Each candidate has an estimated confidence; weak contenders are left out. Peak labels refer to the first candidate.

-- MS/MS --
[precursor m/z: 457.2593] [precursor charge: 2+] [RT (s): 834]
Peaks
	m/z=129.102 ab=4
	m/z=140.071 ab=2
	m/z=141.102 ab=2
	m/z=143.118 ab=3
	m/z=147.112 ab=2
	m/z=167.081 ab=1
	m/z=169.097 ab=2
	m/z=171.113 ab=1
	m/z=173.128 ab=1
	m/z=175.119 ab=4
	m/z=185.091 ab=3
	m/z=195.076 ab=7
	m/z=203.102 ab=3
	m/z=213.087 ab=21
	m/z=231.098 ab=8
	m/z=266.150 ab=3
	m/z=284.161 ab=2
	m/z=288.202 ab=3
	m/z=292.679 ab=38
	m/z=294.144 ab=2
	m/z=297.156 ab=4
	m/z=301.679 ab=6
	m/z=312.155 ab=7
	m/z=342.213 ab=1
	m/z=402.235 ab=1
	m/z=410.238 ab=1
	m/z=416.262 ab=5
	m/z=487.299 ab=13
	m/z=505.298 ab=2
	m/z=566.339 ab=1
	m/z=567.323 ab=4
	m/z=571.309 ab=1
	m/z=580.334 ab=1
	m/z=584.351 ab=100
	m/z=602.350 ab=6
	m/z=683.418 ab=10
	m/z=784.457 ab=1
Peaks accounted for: 175.119 y1 +R, 288.202 y2 +I, 416.262 y3 +Q, 487.299 y4 +A, 584.351 y5 +P, 292.679 y5++, 683.418 y6 +V, 342.213 y6++, 231.098 b2 +ET, 567.323 y5-NH3, 213.087 b2-H2O, 312.155 b3-H2O, 203.102 a2, 141.102 internal-PA-CO, 169.097 internal-PA, 297.156 internal-PAQ, 410.238 internal-PAQI
ID: ETVPAQIR
Probability: 99%
Mods: none
Elemental formula: C39H68N12O13
Precursor mass error: +1.3 ppm
Matched intensity: 81%
Backbone bonds with an ion: 6 of 7
Taxon: Akkermansia muciniphila

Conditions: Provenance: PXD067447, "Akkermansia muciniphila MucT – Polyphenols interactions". The sample comes from Akkermansia muciniphila ATCC BAA-835. The sample: strain: MucT (ATCC BAA-835); material: cells; medium: basal medium; treatment: vehicle control; time: 12 h. Protease used: trypsin. For these measurements the instrument was Orbitrap Exploris 480 and fragmentation was done by HCD.